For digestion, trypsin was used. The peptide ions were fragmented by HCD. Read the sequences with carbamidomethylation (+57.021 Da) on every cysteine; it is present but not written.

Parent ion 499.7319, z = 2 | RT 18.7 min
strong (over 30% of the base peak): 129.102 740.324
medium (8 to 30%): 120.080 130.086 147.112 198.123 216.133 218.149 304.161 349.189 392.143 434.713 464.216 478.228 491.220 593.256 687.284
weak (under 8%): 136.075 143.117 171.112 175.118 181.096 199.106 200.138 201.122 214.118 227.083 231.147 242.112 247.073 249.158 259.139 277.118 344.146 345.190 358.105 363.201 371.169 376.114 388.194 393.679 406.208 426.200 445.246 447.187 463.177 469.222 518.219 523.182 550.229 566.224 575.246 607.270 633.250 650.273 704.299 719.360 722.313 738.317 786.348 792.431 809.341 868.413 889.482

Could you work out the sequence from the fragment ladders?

A precursor at m/z 499.7319 with charge 2+ means a neutral mass of 997.449 Da.

The y series goes from the C-terminus, and its starting value is water plus a proton (19.018):
y1 147.112: +128.094 = K
y2 218.149: +71.037 = A
y3 349.189: +131.040 = M
y4 464.216: +115.027 = D
y5 593.256: +129.040 = E
y6 740.324: +147.068 = F
y7 868.413: +128.089 = K
Intact peptide (MH+) less the final y ion: 130.04 = S with the terminal +43.01

Stepping through the b ions from the N-terminus, beginning from a proton (1.007):
b? 259.139: +258.132 = a gap, left open
b? 406.208: +147.069 = F
b? 650.273: +244.065 = perhaps D + E (order unknown)
From the final b ion to the full peptide (MH+, water subtracted): 330.17 = a gap, left open

[Carbamyl]-SKFEDMAK, calculated mass 997.454 Da, is the peptide that was matched.

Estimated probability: 0.99
Peak annotations:
m/z 120.080: F immonium
m/z 129.102: y1-H2O
m/z 130.086: y1-NH3
m/z 147.112: y1
m/z 200.138: y2-H2O
m/z 201.122: y2-NH3
m/z 218.149: y2
m/z 231.147: a2
m/z 242.112: b2-NH3
m/z 247.073: internal DM
m/z 259.139: b2
m/z 277.118: internal FE
m/z 349.189: y3
m/z 358.105: internal EDM-H2O
m/z 376.114: internal EDM
m/z 388.194: b3-H2O
m/z 392.143: internal FED
m/z 406.208: b3
m/z 426.200: y7-NH3++
m/z 434.713: y7++
m/z 447.187: y4-NH3
m/z 464.216: y4
m/z 491.220: precursor-NH3++
m/z 518.219: b4-NH3
m/z 523.182: internal FEDM
m/z 575.246: y5-H2O
m/z 593.256: y5
m/z 633.250: b5-NH3
m/z 650.273: b5
m/z 722.313: y6-H2O
m/z 740.324: y6
m/z 868.413: y7